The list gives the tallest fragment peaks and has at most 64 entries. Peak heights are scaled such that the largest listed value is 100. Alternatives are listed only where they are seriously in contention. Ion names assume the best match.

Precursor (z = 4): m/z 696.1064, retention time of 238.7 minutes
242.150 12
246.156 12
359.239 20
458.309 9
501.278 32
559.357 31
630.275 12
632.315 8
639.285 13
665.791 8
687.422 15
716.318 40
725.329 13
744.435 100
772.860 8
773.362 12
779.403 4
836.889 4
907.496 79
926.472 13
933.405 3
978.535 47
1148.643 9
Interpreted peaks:
m/z 242.150: internal-LAG
m/z 246.156: y2
m/z 359.239: y3
m/z 458.309: y4
m/z 559.357: y5
m/z 630.275: b11-H2O^2
m/z 639.285: b11^2
m/z 665.791: b12-H2O^2
m/z 687.422: y6
m/z 716.318: b13-H2O^2
m/z 725.329: b13^2
m/z 744.435: y7
m/z 772.860: b14-H2O^2
m/z 773.362: b14-NH3^2
m/z 836.889: b16-H2O^2
m/z 907.496: y8
m/z 978.535: y9
m/z 1148.643: y11
What it could be: {"NPFHPFSSFDTATLAGLAYGQTVLAR": "probable"}
Chemical formula: C128H189N33O37
Theoretical neutral mass: 2780.3922 Da
Precursor error: +1.5 ppm
Intensity explained: 88%
Cleavages seen: 11 of 25
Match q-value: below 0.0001
Taxon: Pseudomonas putida
Stretches of unproven order: N1-T11, A12-T13, L14-A15, G16-L17, A25-R26

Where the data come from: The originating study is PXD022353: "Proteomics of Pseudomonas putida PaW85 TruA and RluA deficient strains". In terms of species, the sample is from Pseudomonas putida KT2440. Recorded for this sample: strain: PaW85 (KT2440 isogenic); material: whole cells; genotype: rluA deletion; medium: M9 glucose + casamino acids; time: mid-log phase. The digesting enzyme was trypsin. Instrument | LTQ Orbitrap XL.